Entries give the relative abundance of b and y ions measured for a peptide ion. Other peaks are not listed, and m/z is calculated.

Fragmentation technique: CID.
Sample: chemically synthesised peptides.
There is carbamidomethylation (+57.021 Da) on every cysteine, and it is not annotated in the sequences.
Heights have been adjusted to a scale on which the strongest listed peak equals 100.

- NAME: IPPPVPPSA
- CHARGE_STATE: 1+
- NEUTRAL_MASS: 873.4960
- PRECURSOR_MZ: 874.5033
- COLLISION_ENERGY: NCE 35
m/z (Th)	RA	Ion
274.140	2.0	y3
371.193	42.0	y4
504.318	27.0	b5
567.314	2.0	y6
601.371	2.0	b6
664.366	100.0	y7
698.424	1.0	b7
761.419	39.0	y8
785.456	10.0	b8

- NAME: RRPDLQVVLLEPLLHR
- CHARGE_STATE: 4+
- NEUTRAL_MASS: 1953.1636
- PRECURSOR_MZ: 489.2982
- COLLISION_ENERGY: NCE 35
m/z (Th)	RA	Ion
175.119	4.4	y1
205.635	2.2	b3^2+
213.135	1.1	y3^2+
263.148	5.5	b4^2+
312.178	7.7	y2
313.210	3.3	b2
318.203	72.5	y5^2+
322.194	3.3	b8^3+
359.889	6.6	b9^3+
382.724	2.2	y6^2+
383.720	2.2	b6^2+
397.584	5.5	b10^3+
425.262	29.7	y3
433.254	13.2	b7^2+
439.266	3.3	y7^2+
440.598	5.5	b11^3+
472.949	3.3	b12^3+
482.788	20.9	b8^2+
510.644	1.1	b13^3+
525.289	4.4	b4
538.346	13.2	y4
539.330	73.6	b9^2+
547.994	2.2	y14^3+
594.025	5.5	b15^3+
594.877	2.2	y10^2+
595.872	54.9	b10^2+
600.028	3.3	y15^3+
635.399	69.2	y5
660.393	100.0	b11^2+
708.920	2.2	b12^2+
715.448	1.1	y12^2+
764.441	5.5	y6
765.462	12.1	b13^2+
766.432	1.1	b6
822.004	2.2	b14^2+
877.525	1.1	y7

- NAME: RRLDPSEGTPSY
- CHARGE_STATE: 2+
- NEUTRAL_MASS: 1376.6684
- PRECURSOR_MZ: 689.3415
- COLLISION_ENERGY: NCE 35
m/z (Th)	RA	Ion
269.113	2.0	y2
313.210	10.0	b2
366.166	16.0	y3
426.294	4.0	b3
427.728	27.0	b7^2+
467.214	1.0	y4
506.762	6.0	b9^2+
524.235	36.0	y5
541.320	100.0	b4
598.805	6.0	b11^2+
638.373	3.0	b5
653.278	1.0	y6
837.362	88.0	y8
854.448	4.0	b7
952.389	1.0	y9

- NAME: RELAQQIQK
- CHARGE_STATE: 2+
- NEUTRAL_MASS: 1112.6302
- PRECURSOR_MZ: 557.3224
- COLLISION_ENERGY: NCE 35
m/z (Th)	RA	Ion
258.661	3.0	y4^2+
275.171	16.0	y2
286.151	5.0	b2
299.669	13.0	b5^2+
363.698	17.0	b6^2+
388.255	13.0	y3
399.235	10.0	b3
420.240	12.0	b7^2+
470.272	32.0	b4
484.270	3.0	b8^2+
516.314	8.0	y4
598.331	35.0	b5
644.373	3.0	y5
715.410	6.0	y6
726.389	75.0	b6
828.494	5.0	y7
839.473	100.0	b7
957.536	5.0	y8
967.532	57.0	b8

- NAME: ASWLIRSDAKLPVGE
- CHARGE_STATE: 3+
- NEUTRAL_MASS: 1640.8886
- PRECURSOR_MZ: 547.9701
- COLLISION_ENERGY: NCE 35
m/z (Th)	RA	Ion
159.076	2.0	b2
205.082	7.0	y2
345.156	5.0	b3
357.213	1.0	y7^2+
364.216	14.0	b6^2+
401.203	7.0	y4
407.732	3.0	b7^2+
414.727	2.0	y8^2+
458.240	9.0	b4
465.246	11.0	b8^2+
500.764	6.0	b9^2+
514.287	8.0	y5
536.293	15.0	y10^2+
564.812	3.0	b10^2+
571.324	3.0	b5
592.835	44.0	y11^2+
621.354	4.0	b11^2+
642.382	7.0	y6
649.377	30.0	y12^2+
669.880	3.0	b12^2+
713.419	8.0	y7
719.414	44.0	b13^2+
727.425	4.0	b6
742.417	100.0	y13^2+
747.925	49.0	b14^2+
785.933	9.0	y14^2+
814.457	1.0	b7
828.446	4.0	y8
915.478	8.0	y9
929.484	1.0	b8
1000.521	2.0	b9

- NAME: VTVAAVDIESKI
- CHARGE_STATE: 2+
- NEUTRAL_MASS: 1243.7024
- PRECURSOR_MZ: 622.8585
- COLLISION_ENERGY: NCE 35
m/z (Th)	RA	Ion
201.123	2.0	b2
260.197	3.0	y2
300.192	2.0	b3
347.229	4.0	y3
352.695	2.0	y6^2+
371.229	6.0	b4
402.229	1.0	y7^2+
437.748	5.0	y8^2+
442.266	10.0	b5
473.266	2.0	y9^2+
476.271	6.0	y4
522.800	8.0	y10^2+
541.334	62.0	b6
557.311	100.0	b11^2+
573.324	79.0	y11^2+
589.356	7.0	y5
656.361	5.0	b7
704.383	13.0	y6
769.445	6.0	b8
803.451	13.0	y7
874.488	12.0	y8
898.488	6.0	b9
945.525	12.0	y9
985.520	9.0	b10
1044.594	10.0	y10
1113.615	40.0	b11

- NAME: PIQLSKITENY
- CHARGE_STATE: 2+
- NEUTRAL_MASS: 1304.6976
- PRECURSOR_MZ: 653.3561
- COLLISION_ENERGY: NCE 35
m/z (Th)	RA	Ion
211.144	32.0	b2
296.124	40.0	y2
339.203	96.0	b3
384.200	1.0	y6^2+
390.753	2.0	b7^2+
425.167	13.0	y3
427.716	1.0	y7^2+
441.276	3.0	b8^2+
452.287	48.0	b4
505.798	8.0	b9^2+
526.214	35.0	y4
539.319	79.0	b5
548.288	28.0	y9^2+
562.819	57.0	b10^2+
604.830	8.0	y10^2+
639.298	17.0	y5
667.414	18.0	b6
767.393	37.0	y6
780.498	63.0	b7
854.425	100.0	y7
881.545	47.0	b8
967.509	85.0	y8
1010.588	58.0	b9
1095.568	94.0	y9
1124.631	9.0	b10
1208.652	5.0	y10

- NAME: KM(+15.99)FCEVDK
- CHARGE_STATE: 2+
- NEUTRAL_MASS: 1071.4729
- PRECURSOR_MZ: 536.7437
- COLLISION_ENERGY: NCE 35
m/z (Th)	RA	Ion
245.629	29.8	y4^2+
262.140	87.3	y2
276.138	40.4	b2
292.122	2.1	b4^2+
325.644	8.5	y5^2+
361.208	25.5	y3
399.179	8.5	y6^2+
406.177	23.4	b6^2+
423.206	14.9	b3
463.691	17.0	b7^2+
472.696	100.0	y7^2+
490.251	19.2	y4
583.237	4.3	b4
650.281	14.9	y5
712.279	19.2	b5
797.350	40.4	y6
811.348	34.0	b6
926.375	61.7	b7
944.385	91.5	y7

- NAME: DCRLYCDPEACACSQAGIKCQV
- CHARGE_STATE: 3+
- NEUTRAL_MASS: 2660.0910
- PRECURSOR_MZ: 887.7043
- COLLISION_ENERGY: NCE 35
m/z (Th)	RA	Ion
388.210	2.0	y7^2+
406.175	6.0	y3
432.166	2.0	b3
534.270	25.0	y4
575.771	1.0	y10^2+
605.237	2.0	b9^2+
640.755	2.0	b10^2+
647.354	5.0	y5
691.305	2.0	y12^2+
704.376	11.0	y6
708.313	3.0	b5
720.771	6.0	b11^2+
726.823	3.0	y13^2+
756.289	6.0	b12^2+
775.413	9.0	y7
791.345	2.0	y14^2+
836.305	9.0	b13^2+
839.871	7.0	y15^2+
868.344	6.0	b6
897.384	2.0	y16^2+
943.850	11.0	b15^2+
977.400	2.0	y17^2+
979.368	22.0	b16^2+
983.371	8.0	b7
990.504	4.0	y9
1007.879	13.0	b17^2+
1064.421	100.0	b18^2+
1115.473	1.0	y19^2+
1128.469	25.0	b19^2+
1150.534	3.0	y10
1208.484	13.0	b20^2+
1209.466	6.0	b9
1221.571	2.0	y11
1272.513	4.0	b21^2+
1273.539	3.0	y21^2+
1280.503	3.0	b10
1381.602	1.0	y12
1440.534	1.0	b11
1511.571	2.0	b12

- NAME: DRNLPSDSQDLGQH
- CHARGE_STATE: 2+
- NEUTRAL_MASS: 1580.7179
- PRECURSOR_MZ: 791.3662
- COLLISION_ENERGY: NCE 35
m/z (Th)	RA	Ion
272.135	3.0	b2
341.157	9.0	y3
386.178	9.0	b3
454.241	53.0	y4
499.262	36.0	b4
564.749	5.0	b10^2+
569.268	15.0	y5
596.315	4.0	b5
598.781	2.0	y11^2+
621.291	2.0	b11^2+
649.802	3.0	b12^2+
683.347	19.0	b6
713.831	4.0	b13^2+
733.853	100.0	y13^2+
784.358	32.0	y7
798.374	42.0	b7
885.406	5.0	b8
899.385	4.0	y8
986.417	3.0	y9
1013.465	18.0	b9
1083.470	47.0	y10
1128.492	88.0	b10
1196.554	5.0	y11
1241.576	32.0	b11
1298.597	12.0	b12
1310.597	3.0	y12
1426.656	60.0	b13

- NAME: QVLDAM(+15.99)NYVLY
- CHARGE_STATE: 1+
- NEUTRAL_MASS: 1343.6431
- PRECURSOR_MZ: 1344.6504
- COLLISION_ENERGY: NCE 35
m/z (Th)	RA	Ion
674.318	6.2	b6
788.361	8.3	b7
818.375	4.2	y6
889.412	6.2	y7
951.424	29.2	b8
1004.439	4.2	y8
1050.492	77.1	b9
1117.523	10.4	y9
1163.577	100.0	b10

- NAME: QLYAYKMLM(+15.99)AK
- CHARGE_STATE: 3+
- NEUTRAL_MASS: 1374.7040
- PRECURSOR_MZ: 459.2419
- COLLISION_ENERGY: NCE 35
m/z (Th)	RA	Ion
369.206	36.4	y6^2+
449.728	27.3	b7^2+
450.738	100.0	y7^2+
486.256	90.9	y8^2+
567.788	81.8	y9^2+
615.307	9.1	b10^2+
624.330	9.1	y10^2+

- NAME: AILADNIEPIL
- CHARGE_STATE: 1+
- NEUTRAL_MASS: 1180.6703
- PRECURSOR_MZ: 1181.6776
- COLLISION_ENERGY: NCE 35
m/z (Th)	RA	Ion
342.239	2.0	y3
369.250	2.0	b4
471.281	5.0	y4
484.277	2.0	b5
598.320	6.0	b6
698.408	3.0	y6
711.404	31.0	b7
813.435	3.0	y7
840.446	100.0	b8
884.472	4.0	y8
937.499	10.0	b9
997.556	11.0	y9
1050.583	83.0	b10